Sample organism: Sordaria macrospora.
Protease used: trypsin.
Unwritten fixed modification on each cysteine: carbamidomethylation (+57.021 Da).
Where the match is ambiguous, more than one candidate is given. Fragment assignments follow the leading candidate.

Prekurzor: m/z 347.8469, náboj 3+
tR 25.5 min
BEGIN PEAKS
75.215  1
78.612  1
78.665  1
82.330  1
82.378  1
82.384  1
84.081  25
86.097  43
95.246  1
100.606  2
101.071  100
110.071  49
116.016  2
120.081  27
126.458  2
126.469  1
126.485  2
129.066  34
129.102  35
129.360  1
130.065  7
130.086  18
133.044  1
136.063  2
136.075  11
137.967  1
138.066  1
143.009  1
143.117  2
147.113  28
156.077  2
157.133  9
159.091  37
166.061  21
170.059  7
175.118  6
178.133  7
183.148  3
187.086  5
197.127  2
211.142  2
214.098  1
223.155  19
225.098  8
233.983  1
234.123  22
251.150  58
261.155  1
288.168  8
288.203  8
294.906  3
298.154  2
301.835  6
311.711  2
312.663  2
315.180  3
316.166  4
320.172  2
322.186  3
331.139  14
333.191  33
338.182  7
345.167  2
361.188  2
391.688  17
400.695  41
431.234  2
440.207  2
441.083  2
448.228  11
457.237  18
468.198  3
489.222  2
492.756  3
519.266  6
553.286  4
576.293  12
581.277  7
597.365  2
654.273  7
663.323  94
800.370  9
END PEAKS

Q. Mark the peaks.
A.
147.11 y1 +K
333.19 y2 +W
519.27 y3 +W
576.29 y4 +G
663.32 y5 +S
400.70 y6(2+) +H
457.24 y7(2+) +L
492.76 y8(2+) +A
129.07 b2 +GA
129.10 y1-H2O
130.09 y1-NH3
315.18 y2-H2O
316.17 y2-NH3
391.69 y6-H2O(2+)
448.23 b5-H2O
101.07 a2
223.16 LH-CO internal
225.10 HS internal
251.15 LH internal
320.17 LHS-H2O internal
322.19 ALH internal
331.14 SGW internal
338.18 LHS internal
468.20 HSGW internal
84.08 imm K-NH3
86.10 imm L/I
110.07 imm H
159.09 imm W

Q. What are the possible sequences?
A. GALHSGWWK
Certainty: very strong
Other possibilities: -

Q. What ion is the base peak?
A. m/z: 101.071 | Ion: a2 | Description: the first 2 residues (GA), charge 1+, minus CO

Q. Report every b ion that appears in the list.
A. b2.

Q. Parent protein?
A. Hemerythrin-like domain-containing protein (SMACR_01557, A0A8S8ZWT3), residues 271 to 279.

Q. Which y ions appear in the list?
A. y1, y2, y3, y4, y5, y6, y7 and y8.